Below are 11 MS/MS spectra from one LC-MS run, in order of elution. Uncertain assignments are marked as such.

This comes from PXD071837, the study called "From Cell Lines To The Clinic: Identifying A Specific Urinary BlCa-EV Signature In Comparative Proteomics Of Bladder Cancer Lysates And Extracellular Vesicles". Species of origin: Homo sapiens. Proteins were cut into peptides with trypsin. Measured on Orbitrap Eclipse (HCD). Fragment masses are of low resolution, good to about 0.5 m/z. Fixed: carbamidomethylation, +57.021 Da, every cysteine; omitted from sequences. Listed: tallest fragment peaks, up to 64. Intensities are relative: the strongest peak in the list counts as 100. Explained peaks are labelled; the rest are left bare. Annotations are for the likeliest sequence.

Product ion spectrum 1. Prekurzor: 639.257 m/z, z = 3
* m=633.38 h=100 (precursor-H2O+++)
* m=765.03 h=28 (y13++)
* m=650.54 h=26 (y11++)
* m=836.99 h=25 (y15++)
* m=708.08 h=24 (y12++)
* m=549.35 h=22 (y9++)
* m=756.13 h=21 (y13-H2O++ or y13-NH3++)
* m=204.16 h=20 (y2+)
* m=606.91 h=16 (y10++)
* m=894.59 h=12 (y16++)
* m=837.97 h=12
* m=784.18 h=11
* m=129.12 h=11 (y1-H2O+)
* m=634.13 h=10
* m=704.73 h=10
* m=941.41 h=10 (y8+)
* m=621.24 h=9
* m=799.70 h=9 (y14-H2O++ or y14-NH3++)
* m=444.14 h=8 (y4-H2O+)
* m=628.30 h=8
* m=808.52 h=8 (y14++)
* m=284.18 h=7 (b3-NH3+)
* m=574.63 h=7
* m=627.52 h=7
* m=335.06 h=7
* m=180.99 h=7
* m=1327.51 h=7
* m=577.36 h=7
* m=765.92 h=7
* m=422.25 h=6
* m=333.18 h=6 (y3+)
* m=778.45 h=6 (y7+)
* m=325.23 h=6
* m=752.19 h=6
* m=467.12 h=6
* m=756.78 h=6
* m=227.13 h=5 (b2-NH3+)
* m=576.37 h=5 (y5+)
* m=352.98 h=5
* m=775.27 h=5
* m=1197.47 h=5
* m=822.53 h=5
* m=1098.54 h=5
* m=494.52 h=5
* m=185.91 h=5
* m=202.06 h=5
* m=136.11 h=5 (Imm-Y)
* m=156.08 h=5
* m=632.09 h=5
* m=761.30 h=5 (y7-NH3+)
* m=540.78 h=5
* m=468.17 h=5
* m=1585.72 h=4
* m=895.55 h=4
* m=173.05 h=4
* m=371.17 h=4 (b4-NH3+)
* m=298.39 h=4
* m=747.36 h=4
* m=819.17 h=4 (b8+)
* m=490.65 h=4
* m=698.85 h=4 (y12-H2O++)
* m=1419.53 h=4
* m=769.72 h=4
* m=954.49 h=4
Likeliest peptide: QN[Deamidated]GSNDSDRYSDNEEGK
Chance of being right: 0.90
Molecular formula: C73H110N24O37
Calculated monoisotopic mass: 1914.7464 Da
Neutral mass: 1914.749 Da
Order not shown by the fragments: S11-D12, N13-E14, G16-K17

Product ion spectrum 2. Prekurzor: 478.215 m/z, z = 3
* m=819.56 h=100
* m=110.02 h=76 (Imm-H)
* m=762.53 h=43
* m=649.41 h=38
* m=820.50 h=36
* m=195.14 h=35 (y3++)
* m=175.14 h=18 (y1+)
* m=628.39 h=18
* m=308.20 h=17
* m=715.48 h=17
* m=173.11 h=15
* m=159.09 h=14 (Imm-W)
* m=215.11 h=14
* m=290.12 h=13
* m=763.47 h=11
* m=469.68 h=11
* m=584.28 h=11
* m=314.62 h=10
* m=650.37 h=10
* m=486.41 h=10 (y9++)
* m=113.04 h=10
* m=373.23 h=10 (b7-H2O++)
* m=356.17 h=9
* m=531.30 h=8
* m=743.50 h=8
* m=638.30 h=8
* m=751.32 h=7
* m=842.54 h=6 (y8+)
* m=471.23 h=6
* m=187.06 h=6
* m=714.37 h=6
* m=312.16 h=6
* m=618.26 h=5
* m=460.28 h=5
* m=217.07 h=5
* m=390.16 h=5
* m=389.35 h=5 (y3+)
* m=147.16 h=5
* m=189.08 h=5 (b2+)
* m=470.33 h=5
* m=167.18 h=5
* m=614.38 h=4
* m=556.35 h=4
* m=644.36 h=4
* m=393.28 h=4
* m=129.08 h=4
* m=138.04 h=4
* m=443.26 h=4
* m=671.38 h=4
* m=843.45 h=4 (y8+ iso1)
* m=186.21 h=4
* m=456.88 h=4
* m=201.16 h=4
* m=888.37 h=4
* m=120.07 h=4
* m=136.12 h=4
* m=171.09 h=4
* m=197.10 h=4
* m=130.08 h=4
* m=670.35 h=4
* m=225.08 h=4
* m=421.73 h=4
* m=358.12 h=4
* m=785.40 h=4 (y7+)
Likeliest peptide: GMWSEGN[Deamidated]GSHTIR
Chance of being right: 0.60
Alternatives: GMWSEGNGSHTIR[Deamidated] [0.30]
Positional isomers that this scan does not fully resolve.
Neutral mass: 1431.623 Da

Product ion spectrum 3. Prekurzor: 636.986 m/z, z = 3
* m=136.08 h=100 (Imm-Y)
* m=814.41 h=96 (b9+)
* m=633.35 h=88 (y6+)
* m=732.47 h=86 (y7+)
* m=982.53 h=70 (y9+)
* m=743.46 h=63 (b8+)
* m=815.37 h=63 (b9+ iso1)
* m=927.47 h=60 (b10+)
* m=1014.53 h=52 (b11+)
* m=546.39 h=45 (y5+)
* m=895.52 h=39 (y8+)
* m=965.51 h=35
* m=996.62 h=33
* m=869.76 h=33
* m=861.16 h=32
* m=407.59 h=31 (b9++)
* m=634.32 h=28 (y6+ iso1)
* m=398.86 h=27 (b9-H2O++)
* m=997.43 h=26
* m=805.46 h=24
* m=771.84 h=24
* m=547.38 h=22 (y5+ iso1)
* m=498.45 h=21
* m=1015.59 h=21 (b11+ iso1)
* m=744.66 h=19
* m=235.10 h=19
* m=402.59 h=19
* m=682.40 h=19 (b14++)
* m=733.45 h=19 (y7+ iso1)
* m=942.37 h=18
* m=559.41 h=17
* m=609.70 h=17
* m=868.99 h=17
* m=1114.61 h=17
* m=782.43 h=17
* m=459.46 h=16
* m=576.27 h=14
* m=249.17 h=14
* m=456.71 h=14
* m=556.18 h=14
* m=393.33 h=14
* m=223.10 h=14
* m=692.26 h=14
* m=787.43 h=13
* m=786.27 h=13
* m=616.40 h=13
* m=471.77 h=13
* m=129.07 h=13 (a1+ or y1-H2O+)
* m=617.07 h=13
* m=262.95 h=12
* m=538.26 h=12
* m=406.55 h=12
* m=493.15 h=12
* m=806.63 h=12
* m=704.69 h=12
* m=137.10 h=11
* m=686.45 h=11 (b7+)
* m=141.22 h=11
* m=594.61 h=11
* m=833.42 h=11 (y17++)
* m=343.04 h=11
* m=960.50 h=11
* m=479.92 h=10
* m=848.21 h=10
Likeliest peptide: RSQAN[Deamidated]GAGALSYVSPNTSK
Chance of being right: 0.90
Alternatives: RSQ[Deamidated]ANGAGALSYVSPNTSK [0.05]
Positional isomers that this scan does not fully resolve.
Molecular formula: C79H129N25O30
Calculated monoisotopic mass: 1907.9337 Da
Neutral mass: 1907.936 Da
Order not shown by the fragments: R1-S2, Q3-A7, P15-K19

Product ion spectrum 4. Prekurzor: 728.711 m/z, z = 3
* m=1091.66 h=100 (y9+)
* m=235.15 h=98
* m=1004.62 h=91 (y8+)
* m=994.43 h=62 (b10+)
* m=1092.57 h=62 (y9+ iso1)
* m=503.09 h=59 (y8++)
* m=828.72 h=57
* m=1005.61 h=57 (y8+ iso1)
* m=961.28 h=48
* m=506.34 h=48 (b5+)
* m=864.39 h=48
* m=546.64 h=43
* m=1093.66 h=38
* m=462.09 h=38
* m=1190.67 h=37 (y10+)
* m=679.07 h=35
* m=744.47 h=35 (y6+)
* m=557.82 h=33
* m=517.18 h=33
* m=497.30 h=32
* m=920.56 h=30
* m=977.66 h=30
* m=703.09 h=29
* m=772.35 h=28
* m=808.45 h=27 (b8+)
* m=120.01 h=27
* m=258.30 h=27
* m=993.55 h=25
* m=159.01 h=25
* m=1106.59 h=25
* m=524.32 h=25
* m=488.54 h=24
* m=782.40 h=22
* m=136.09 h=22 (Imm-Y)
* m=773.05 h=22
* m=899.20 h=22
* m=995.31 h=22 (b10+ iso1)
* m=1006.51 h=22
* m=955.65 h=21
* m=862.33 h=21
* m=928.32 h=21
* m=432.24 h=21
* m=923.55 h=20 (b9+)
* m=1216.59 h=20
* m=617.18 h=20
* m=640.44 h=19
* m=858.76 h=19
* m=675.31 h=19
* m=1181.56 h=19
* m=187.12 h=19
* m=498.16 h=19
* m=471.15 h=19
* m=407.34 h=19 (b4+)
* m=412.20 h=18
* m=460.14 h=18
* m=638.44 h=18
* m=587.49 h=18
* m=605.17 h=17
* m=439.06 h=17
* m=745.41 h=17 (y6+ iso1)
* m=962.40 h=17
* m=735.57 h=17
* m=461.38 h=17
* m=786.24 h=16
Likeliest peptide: LGHVVMGNN[Deamidated]AVSPYQQVIEK
Chance of being right: 0.75
Alternatives: LGHVVMGN[Deamidated]NAVSPYQQVIEK [0.15]
Positional isomers that this scan does not fully resolve.
Neutral mass: 2183.111 Da

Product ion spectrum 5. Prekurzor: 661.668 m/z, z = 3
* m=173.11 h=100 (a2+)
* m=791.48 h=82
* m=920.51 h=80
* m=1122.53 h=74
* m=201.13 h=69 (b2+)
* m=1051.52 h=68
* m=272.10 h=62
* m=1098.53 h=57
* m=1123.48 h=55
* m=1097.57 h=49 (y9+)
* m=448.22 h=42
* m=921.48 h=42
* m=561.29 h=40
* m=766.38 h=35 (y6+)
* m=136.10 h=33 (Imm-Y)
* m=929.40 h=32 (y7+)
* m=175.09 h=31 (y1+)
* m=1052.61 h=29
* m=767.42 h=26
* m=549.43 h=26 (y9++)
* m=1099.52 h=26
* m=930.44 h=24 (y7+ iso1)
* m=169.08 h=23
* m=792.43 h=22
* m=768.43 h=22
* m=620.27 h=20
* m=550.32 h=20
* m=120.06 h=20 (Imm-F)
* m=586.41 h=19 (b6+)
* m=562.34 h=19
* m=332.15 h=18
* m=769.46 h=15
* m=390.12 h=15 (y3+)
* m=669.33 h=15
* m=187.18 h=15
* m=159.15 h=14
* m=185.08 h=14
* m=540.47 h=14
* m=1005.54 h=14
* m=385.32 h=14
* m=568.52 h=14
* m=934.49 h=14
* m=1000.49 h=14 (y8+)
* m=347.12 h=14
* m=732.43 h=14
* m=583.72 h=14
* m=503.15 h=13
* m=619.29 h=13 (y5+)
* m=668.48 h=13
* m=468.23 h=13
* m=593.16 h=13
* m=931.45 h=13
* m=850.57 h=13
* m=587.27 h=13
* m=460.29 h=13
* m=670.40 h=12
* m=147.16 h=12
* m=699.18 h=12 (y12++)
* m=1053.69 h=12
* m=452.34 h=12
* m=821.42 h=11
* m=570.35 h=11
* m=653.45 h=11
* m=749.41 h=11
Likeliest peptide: TVTNAVVTVPAYFNDSQR picked at isotope +1
Chance of being right: 0.90
Molecular formula: C87H136N24O29
Calculated monoisotopic mass: 1980.9905 Da
Neutral mass: 1981.982 Da (M+1 peak)
Order not shown by the fragments: T1-V2, T3-V6, V7-V9, N14-D15, S16-Q17

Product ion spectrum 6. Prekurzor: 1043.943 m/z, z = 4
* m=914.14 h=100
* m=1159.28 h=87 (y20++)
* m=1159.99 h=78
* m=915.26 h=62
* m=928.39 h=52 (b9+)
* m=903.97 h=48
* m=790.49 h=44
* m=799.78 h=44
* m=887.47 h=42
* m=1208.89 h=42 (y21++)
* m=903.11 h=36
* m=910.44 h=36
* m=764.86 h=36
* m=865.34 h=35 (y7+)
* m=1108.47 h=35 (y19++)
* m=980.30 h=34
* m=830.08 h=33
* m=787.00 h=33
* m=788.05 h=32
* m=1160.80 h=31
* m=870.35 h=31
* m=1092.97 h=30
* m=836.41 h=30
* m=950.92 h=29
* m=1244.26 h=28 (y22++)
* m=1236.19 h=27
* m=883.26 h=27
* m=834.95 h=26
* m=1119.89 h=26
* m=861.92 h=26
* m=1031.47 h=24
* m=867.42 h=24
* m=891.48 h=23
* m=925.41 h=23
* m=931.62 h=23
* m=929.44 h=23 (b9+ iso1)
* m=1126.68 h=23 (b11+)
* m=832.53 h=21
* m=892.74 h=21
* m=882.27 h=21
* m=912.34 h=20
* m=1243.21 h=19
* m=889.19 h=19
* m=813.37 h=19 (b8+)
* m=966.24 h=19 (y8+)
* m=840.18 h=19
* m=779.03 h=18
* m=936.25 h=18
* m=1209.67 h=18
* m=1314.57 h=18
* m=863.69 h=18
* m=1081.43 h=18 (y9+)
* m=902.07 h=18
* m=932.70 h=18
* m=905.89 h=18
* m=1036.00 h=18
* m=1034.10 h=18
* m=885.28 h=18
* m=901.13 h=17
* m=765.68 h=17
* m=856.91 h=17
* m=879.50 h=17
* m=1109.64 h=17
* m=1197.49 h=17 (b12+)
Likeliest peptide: LGLGIDEDDPTADDTSAAVTEEMPPLEGDDDTSRMEEVD plus a sodium ion in place of a proton (+21.982 Da), site not determined
Chance of being right: 0.40
Neutral mass: 4171.743 Da

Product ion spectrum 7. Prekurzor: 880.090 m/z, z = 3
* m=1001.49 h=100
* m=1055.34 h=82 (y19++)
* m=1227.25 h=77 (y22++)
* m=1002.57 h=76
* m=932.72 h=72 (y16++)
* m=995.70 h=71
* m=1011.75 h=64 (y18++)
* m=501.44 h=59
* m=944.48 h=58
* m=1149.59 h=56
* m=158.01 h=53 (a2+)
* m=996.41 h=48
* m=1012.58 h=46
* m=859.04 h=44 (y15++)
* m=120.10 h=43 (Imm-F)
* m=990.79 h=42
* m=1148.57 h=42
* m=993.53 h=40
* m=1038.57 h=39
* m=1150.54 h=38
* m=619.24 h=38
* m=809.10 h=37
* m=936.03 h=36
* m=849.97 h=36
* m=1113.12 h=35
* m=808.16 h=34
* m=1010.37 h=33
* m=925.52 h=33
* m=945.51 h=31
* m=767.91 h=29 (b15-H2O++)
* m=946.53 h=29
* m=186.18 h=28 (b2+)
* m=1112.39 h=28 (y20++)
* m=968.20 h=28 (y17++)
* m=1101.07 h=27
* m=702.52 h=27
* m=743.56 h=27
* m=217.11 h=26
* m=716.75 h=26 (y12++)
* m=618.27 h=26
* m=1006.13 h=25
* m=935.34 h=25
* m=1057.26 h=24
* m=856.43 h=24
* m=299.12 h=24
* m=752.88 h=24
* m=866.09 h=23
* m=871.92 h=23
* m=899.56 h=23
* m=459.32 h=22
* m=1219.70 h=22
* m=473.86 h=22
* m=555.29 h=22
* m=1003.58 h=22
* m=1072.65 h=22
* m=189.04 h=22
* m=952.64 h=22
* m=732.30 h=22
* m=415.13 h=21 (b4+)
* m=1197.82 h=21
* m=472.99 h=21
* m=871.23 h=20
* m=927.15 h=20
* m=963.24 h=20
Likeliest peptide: NADNN[Deamidated]SSAFTALSEERDQLLSQVK
Chance of being right: 0.50
Alternatives: NADN[Deamidated]NSSAFTALSEERDQLLSQVK [0.10]; NADNNSSAFTALSEERDQLLSQ[Deamidated]VK [0.05]; NADNNSSAFTALSEERDQ[Deamidated]LLSQVK [0.05]
Positional isomers that this scan does not fully resolve.
Neutral mass: 2637.248 Da

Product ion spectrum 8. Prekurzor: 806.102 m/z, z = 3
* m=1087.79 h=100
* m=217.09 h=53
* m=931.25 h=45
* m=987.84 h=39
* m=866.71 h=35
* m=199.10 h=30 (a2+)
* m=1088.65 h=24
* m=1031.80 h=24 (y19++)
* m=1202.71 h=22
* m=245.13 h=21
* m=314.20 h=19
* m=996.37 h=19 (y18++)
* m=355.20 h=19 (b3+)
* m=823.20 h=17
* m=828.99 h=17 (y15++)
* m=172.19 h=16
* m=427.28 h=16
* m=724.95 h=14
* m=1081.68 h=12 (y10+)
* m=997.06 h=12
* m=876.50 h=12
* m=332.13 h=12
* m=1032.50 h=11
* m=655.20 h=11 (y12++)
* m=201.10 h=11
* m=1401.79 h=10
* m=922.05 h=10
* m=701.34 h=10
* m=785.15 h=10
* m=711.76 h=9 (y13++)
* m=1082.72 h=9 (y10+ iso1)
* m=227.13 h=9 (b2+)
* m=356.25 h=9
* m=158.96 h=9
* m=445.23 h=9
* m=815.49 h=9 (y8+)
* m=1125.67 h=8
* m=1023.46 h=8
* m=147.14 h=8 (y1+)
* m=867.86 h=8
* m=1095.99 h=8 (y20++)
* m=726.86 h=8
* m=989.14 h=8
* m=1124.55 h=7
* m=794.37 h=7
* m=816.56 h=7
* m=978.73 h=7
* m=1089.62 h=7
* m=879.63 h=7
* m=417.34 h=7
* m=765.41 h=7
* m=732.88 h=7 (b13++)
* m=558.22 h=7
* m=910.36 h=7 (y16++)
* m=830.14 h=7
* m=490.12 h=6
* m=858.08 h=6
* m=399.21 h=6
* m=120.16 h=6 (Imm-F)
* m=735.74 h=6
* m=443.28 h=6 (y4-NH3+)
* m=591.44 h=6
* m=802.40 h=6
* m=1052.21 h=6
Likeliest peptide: IIQANGYSFIN[Deamidated]IEHGQAVSLLK
Chance of being right: 0.75
Alternatives: IIQAN[Deamidated]GYSFINIEHGQAVSLLK [0.15]; IIQANGYSFINIEHGQ[Deamidated]AVSLLK [0.05]
Positional isomers that this scan does not fully resolve.
Neutral mass: 2415.284 Da

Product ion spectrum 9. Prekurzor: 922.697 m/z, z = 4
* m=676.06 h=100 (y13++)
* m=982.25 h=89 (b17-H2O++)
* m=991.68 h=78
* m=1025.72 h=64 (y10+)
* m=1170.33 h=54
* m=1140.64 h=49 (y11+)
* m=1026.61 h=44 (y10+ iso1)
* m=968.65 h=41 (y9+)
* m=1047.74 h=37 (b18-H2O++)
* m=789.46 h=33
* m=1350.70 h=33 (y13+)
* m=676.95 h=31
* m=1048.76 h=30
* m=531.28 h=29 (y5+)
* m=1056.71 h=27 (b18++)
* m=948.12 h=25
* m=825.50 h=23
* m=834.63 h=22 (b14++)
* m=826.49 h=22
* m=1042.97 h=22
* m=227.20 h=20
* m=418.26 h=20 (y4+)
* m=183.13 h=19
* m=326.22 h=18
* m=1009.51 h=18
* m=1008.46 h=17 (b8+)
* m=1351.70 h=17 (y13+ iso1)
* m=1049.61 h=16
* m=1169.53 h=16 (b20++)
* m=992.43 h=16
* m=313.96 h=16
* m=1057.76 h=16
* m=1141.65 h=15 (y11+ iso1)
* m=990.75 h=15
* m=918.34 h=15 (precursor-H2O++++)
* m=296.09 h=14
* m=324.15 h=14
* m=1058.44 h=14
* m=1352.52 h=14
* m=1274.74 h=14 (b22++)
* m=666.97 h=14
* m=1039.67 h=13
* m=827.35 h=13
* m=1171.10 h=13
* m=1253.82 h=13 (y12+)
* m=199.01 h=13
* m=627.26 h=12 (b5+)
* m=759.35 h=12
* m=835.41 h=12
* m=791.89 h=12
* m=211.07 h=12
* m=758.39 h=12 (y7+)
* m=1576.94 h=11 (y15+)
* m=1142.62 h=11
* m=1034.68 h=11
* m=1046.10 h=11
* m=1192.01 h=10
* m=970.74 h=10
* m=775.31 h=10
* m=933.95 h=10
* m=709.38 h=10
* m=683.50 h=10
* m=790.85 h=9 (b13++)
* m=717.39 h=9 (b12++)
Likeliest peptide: MTEQHFPHPIQSFSPESMPEPLN[Deamidated]GPINILGEGR
Chance of being right: 0.95
Molecular formula: C163H247N43O51S2
Calculated monoisotopic mass: 3686.7498 Da
Neutral mass: 3686.759 Da
Order not shown by the fragments: M1-H5, F6-H8, P9-S12, P15-M18, P19-E20, P25-I26, N27-I28, G30-R33

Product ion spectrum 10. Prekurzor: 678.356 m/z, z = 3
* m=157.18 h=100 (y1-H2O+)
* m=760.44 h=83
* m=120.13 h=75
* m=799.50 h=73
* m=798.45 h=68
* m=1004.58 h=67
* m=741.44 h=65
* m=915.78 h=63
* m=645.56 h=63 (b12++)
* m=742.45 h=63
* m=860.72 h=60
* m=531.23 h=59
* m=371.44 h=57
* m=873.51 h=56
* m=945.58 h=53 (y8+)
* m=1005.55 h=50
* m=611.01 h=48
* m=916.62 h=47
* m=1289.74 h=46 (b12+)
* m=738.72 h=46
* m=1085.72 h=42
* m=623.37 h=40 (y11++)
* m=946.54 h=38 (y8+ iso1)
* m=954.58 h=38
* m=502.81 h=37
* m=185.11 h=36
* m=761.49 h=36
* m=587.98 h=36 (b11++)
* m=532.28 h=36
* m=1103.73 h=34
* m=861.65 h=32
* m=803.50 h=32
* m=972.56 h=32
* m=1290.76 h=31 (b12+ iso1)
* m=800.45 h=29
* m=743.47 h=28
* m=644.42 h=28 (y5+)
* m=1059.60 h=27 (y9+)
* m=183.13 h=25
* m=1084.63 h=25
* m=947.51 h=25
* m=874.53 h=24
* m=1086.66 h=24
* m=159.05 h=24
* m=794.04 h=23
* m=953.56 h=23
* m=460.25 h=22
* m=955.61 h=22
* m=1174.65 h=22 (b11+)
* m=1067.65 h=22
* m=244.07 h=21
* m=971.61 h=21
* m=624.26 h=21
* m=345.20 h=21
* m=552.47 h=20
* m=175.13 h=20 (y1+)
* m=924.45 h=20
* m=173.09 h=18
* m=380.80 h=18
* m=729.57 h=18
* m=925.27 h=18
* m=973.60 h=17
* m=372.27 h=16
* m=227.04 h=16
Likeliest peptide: SQRSQISSVNSDVEALRR picked at isotope +1
Chance of being right: 0.98
Molecular formula: C81H142N30O31
Calculated monoisotopic mass: 2031.0457 Da
Neutral mass: 2032.046 Da (M+1 peak)
Order not shown by the fragments: S1-S7, S8-V9, E14-R17

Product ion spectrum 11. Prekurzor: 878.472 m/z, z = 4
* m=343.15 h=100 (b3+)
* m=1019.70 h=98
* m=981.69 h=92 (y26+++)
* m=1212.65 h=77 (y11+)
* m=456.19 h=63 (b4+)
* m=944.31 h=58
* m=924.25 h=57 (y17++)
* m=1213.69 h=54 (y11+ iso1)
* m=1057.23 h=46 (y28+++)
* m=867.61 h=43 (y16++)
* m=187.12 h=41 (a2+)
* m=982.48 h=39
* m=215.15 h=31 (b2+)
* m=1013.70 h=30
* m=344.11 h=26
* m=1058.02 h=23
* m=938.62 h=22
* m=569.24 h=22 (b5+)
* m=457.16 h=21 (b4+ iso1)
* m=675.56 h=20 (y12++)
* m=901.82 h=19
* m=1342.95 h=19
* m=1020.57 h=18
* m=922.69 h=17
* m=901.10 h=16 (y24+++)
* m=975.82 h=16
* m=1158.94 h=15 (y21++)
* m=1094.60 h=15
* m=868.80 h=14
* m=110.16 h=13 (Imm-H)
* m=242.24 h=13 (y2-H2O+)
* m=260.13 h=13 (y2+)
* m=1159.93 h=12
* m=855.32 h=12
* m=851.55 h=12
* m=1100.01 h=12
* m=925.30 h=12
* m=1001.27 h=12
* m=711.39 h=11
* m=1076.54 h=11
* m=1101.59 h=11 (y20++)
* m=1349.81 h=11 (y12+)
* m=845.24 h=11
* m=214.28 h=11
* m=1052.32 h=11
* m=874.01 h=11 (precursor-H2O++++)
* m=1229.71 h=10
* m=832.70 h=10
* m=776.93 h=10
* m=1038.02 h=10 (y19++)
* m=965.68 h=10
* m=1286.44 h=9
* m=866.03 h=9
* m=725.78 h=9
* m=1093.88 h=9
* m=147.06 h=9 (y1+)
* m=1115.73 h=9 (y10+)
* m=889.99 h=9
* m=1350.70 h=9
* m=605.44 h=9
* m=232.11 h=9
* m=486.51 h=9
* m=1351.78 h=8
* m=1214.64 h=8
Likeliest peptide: DVQIILESCHNQNILGTILHPN[Deamidated]GNITELLLK
Chance of being right: 0.70
Alternatives: DVQIILESCHNQNILGTILHPNGN[Deamidated]ITELLLK [0.25]
Positional isomers that this scan does not fully resolve.
Neutral mass: 3509.859 Da